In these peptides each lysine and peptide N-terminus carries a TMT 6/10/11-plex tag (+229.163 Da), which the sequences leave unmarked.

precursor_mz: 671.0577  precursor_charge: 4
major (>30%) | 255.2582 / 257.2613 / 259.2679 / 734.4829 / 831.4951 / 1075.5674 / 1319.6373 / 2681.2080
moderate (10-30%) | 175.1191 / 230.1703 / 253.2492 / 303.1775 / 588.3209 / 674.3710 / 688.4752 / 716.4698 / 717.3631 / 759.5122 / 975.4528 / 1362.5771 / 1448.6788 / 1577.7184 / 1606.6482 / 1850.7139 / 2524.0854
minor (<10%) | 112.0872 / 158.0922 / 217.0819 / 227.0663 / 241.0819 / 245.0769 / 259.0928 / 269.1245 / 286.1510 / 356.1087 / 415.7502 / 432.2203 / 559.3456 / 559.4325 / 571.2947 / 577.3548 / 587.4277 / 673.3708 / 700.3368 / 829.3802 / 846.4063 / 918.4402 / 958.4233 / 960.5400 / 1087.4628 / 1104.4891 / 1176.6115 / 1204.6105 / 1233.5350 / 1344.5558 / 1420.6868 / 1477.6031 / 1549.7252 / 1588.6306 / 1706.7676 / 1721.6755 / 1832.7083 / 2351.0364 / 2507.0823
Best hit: KEDEDEDEEEEEEREQR [firm, 99%]
Mods: only the fixed ones
Chemical formula: C101[13C]8H171N27[15N]2O49
Monoisotopic mass: 2680.1990 Da
Error: +1.0 ppm
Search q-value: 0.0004
Measured neutral mass: 2680.202 Da
Order not shown by the fragments: none
Ions assigned: [(112.0872, "imm(R-NH3)"), (158.0922, "y1-NH3"), (175.1191, "y1"), (217.0819, "internal ED-CO"), (227.0663, "internal ED-H2O"), (230.1703, "intact tag"), (241.0819, "internal EE-H2O"), (245.0769, "internal ED"), (259.0928, "internal EE"), (286.1510, "y2-NH3"), (303.1775, "y2"), (432.2203, "y3"), (559.4325, "a1"), (571.2947, "y4-NH3"), (587.4277, "b1"), (588.3209, "y4"), (688.4752, "a2"), (700.3368, "y5-NH3"), (716.4698, "b2"), (717.3631, "y5"), (829.3802, "y6-NH3"), (831.4951, "b3"), (846.4063, "y6"), (958.4233, "y7-NH3"), (960.5400, "b4"), (975.4528, "y7"), (1075.5674, "b5"), (1087.4628, "y8-NH3"), (1104.4891, "y8"), (1176.6115, "a6"), (1204.6105, "b6"), (1233.5350, "y9"), (1319.6373, "b7"), (1344.5558, "y10-H2O"), (1362.5771, "y10"), (1420.6868, "a8"), (1448.6788, "b8"), (1477.6031, "y11"), (1549.7252, "a9"), (1577.7184, "b9"), (1588.6306, "y12-H2O"), (1606.6482, "y12"), (1706.7676, "b10"), (1721.6755, "y13"), (1832.7083, "y14-H2O"), (1850.7139, "y14"), (2507.0823, "b16"), (2681.2080, "prec")]

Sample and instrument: The sample was obtained from Lathyrus oleraceus subsp. oleraceus. Conditions of this sample: material: seed protein isolate. Proteolysis was carried out with trypsin. Recorded on Q Exactive.